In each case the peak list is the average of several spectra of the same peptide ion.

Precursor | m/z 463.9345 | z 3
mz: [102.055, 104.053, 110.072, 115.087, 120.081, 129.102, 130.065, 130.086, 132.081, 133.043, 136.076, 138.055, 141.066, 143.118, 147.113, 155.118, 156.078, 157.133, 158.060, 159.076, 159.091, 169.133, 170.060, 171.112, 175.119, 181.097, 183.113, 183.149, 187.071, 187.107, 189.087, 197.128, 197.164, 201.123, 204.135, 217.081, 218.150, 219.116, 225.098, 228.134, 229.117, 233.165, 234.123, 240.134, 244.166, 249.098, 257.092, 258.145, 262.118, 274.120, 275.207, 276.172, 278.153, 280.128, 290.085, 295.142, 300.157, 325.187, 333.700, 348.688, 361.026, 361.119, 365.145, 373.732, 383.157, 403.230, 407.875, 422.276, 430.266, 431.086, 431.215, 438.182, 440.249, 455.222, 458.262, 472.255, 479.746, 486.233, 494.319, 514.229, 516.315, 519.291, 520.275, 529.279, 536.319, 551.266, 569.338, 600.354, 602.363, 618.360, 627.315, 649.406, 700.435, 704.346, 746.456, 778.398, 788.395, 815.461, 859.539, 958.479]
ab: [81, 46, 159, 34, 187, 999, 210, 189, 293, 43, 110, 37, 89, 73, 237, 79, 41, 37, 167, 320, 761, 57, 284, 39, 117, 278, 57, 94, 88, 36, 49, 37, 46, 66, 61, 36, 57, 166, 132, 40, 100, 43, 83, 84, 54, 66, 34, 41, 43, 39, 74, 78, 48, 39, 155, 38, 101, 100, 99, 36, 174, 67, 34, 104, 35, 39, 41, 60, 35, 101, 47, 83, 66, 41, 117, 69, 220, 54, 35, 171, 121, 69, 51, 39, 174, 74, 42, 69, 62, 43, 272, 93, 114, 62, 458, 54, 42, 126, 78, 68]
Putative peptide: WSEKLPLNFKK [near certain, 99%]
Mods: none
Molecular formula: C67H104N16O16
Calculated mass: 1388.7816 Da
From protein: Formate acetyltransferase 1 (pflB, P09373)
Protein positions: 376-386
Organism: Escherichia coli
Matched peaks: {"immonium E": 102.055, "immonium F": 120.081, "y1-18": 129.102, "y1-17": 130.086, "y1": 147.113, "immonium W": 159.091, "b2": 274.120, "y2": 275.207, "int PLN": 325.187, "y6^2": 373.732, "y3": 422.276, "p-17^3": 458.262, "int PLNF": 472.255, "y8^2": 494.319, "b4-17": 514.229, "y4-17": 519.291, "y4": 536.319, "int PLNFK": 600.354, "y10^2": 602.363, "b5-17": 627.315, "y5": 649.406, "y6": 746.456, "y7": 859.539}

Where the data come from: The origin of the sample is Escherichia coli. Fragmentation was carried out by HCD.